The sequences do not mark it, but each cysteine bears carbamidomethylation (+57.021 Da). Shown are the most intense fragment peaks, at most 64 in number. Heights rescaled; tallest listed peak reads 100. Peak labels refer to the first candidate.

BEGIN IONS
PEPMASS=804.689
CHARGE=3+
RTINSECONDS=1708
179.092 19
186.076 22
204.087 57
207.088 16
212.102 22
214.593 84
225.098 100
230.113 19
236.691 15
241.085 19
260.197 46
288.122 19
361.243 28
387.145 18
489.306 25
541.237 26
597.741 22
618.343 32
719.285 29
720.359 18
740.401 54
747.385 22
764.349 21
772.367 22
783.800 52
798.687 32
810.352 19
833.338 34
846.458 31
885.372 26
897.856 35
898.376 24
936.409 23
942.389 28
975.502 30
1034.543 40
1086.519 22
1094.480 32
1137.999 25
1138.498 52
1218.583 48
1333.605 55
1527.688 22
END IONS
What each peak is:
| m/z | ion |
|---|---|
| 207.088 | b(2)-H2O |
| 212.102 | int TQ-H2O |
| 225.098 | b(2) |
| 230.113 | int TQ |
| 260.197 | y(2) |
| 361.243 | y(3) |
| 489.306 | y(4) |
| 541.237 | b(5) |
| 597.741 | b(11)²⁺ |
| 618.343 | y(5) |
| 719.285 | b(13)²⁺ |
| 747.385 | y(6) |
| 764.349 | y(13)²⁺ |
| 783.800 | b(14)²⁺ |
| 798.687 | precursor-H2O³⁺ |
| 833.338 | b(15)²⁺ |
| 846.458 | y(7) |
| 885.372 | b(8) |
| 897.856 | b(16)²⁺ |
| 936.409 | y(16)²⁺ |
| 942.389 | b(9) |
| 975.502 | y(8) |
| 1086.519 | y(9)-NH3 |
| 1094.480 | y(19)²⁺ |
| 1137.999 | y(20)²⁺ |
| 1138.498 | y(20)²⁺ M+1 |
| 1218.583 | y(10) |
| 1333.605 | y(11) |
| 1527.688 | y(13) |
Match: HSSTQTQDGHDDQEVEEQTLK (99%)
Modifications: none
Molecular formula: C96H150N30O43
Calculated monoisotopic mass: 2411.0473 Da
Matched intensity: 69%
Backbone bonds with an ion: 14 of 20
Observed mass: 2411.045 Da
Residues the ladder does not order: S3-Q5, T6-D8, D12-Q13, L20-K21

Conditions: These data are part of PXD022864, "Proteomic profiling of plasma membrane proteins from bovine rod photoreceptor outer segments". Species listed for the study: Bos taurus and Mus musculus. Experimental condition: material: retina serial section; section number: 3. Proteolytic enzyme: trypsin. The fragmentation method was HCD, and the measurements were made on Q Exactive HF.